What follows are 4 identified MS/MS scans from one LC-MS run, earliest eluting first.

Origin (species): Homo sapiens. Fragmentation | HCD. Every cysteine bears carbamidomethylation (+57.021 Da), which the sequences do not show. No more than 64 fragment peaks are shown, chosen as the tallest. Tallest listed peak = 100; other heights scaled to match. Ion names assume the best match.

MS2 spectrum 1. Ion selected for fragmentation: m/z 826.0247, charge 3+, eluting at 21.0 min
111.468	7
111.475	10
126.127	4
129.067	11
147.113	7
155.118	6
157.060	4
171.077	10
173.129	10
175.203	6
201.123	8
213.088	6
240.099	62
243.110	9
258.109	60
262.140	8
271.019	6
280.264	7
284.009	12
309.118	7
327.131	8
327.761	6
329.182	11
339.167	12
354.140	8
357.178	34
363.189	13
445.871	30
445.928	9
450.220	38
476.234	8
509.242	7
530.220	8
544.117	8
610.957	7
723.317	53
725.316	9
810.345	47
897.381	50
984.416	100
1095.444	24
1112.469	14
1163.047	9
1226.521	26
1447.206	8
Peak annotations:
- 984.42: y10
- 258.11: b3-18
- 723.32: y7
- 897.38: y9
- 810.35: y8
- 450.22: y4
- 357.18: b4-18
- 1226.52: y12
- 1095.44: y11-17
- 1112.47: y11
- 363.19: y3
- 129.07: internal AG
- 173.13: internal TV-28
- 243.11: internal QN
- 201.12: internal TV
- 262.14: y2
- 476.23: b5
- 147.11: y1
- 157.06: b2-18
Suggested sequence: SSTVTSSAGSEQQNQSSSGSESTDK
Confidence: 0.90
Mods: none
Precursor error: +1.7 ppm
Intensity explained: 65%
Neutral mass: 2475.052 Da

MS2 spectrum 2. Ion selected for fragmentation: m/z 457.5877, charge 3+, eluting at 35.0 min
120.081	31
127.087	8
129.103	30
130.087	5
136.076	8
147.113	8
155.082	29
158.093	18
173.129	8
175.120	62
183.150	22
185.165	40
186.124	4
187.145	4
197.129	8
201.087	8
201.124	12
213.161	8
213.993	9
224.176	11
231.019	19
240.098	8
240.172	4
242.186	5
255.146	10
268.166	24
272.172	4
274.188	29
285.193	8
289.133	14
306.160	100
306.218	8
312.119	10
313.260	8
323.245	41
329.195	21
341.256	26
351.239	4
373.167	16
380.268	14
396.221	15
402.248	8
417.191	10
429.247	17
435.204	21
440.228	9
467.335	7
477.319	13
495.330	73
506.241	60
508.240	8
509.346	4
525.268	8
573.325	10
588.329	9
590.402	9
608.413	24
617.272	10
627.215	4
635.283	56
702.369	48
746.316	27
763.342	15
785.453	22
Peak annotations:
- 306.16: y2
- 495.33: b5
- 175.12: y1
- 506.24: y4
- 635.28: y5
- 323.25: b3-18
- 185.17: internal LV-28
- 155.08: internal PG
- 746.32: y6-17
- 341.26: b3
- 268.17: internal PGL
- 608.41: b6
- 435.20: y3
- 158.09: y1-17
- 373.17: y6-18^2+
- 763.34: y6
- 289.13: y2-17
- 477.32: b5-18
- 224.18: b2-18
- 417.19: y3-18
- 617.27: y5-18
- 590.40: b6-18
- 525.27: internal PGLQE
- 313.26: a3
- 127.09: internal PG-28
- 213.16: internal LV
- 201.09: internal EA
- 197.13: internal VP
- 467.34: a5
- 242.19: b2
Suggested sequence: KLVPGLQEAEMR
Confidence: 0.99
Mods: none
Precursor error: +1.8 ppm
Intensity explained: 64%
Neutral mass: 1369.741 Da

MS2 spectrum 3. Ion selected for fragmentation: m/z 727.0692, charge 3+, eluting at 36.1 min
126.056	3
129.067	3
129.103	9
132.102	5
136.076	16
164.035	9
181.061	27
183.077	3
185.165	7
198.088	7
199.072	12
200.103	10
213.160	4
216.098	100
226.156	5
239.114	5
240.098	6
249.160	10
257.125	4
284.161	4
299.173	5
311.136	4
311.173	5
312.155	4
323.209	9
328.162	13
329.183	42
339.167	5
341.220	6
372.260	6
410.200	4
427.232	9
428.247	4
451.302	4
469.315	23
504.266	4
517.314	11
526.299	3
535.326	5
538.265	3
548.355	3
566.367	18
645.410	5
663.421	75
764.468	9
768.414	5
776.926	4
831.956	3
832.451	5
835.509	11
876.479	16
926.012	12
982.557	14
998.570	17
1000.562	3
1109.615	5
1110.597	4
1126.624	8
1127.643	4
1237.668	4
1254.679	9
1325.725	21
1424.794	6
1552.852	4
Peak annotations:
- 216.10: b2
- 663.42: y6
- 329.18: b3
- 469.32: y4
- 1325.73: y12
- 566.37: y5
- 998.57: y9
- 136.08: immonium Y
- 876.48: y16^2+
- 982.56: y18^2+
- 328.16: internal AQQ
- 199.07: b2-17
- 926.01: y17^2+
- 517.31: internal PPPPK
- 835.51: y8
- 200.10: internal AQ
- 764.47: y7
- 427.23: internal VAQQ
- 129.10: y1-18
- 1254.68: y11
- 323.21: internal PPK
- 1126.62: y10
- 185.17: internal LV-28
- 198.09: b2-18
- 341.22: internal QLV
- 1424.79: y13
- 372.26: y3
- 226.16: internal PK
- 311.17: b3-18
- 768.41: y14-17^2+
- 299.17: internal VAQ
- 832.45: y15-17^2+
- 257.13: internal QQ
- 213.16: internal LV
- 451.30: y4-18
- 428.25: b4
- 1237.67: y11-17
- 312.16: b3-17
- 1552.85: y14
- 776.93: y14^2+
- 831.96: y15-18^2+
Suggested sequence: SQLVAQQVAQQYATPPPPKK
Confidence: 0.99
Mods: none
Precursor error: +2.8 ppm
Intensity explained: 81%
Neutral mass: 2178.186 Da

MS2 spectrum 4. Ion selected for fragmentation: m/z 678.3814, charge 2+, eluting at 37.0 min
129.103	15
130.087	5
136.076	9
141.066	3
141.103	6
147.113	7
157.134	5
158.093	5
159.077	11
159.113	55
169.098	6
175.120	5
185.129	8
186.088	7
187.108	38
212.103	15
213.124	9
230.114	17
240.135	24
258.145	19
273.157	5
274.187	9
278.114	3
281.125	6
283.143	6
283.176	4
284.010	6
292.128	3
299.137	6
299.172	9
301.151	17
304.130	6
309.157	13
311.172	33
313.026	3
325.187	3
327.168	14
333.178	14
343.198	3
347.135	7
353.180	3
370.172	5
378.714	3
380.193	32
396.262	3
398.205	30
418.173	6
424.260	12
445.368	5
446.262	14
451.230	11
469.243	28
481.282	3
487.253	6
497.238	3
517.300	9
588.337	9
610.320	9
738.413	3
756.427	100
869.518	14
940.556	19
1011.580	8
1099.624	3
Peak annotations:
- 756.43: y8
- 159.11: a2
- 187.11: b2
- 311.17: internal PAAA
- 398.21: b5-18
- 469.24: b6-18
- 240.14: b3-18
- 940.56: y10
- 258.15: b3
- 230.11: internal ASA
- 301.15: internal ASAA
- 212.10: internal ASA-18
- 129.10: y1-18
- 333.18: y3
- 869.52: y9
- 446.26: y4
- 327.17: b4-18
- 159.08: internal AS
- 588.34: y6
- 517.30: y5
- 1011.58: y11
- 185.13: internal AI
- 147.11: y1
- 169.10: b2-18
- 487.25: b6
- 157.13: internal AI-28
- 130.09: y1-17
- 141.07: internal AS-18
- 343.20: internal SAAI
- 738.41: y8-18
- 481.28: internal PAAAIG
- 378.71: y8^2+
Suggested sequence: SVASAAIPAAAIGEK
Confidence: 0.99
Mods: none
Precursor error: +1.9 ppm
Intensity explained: 71%
Neutral mass: 1354.748 Da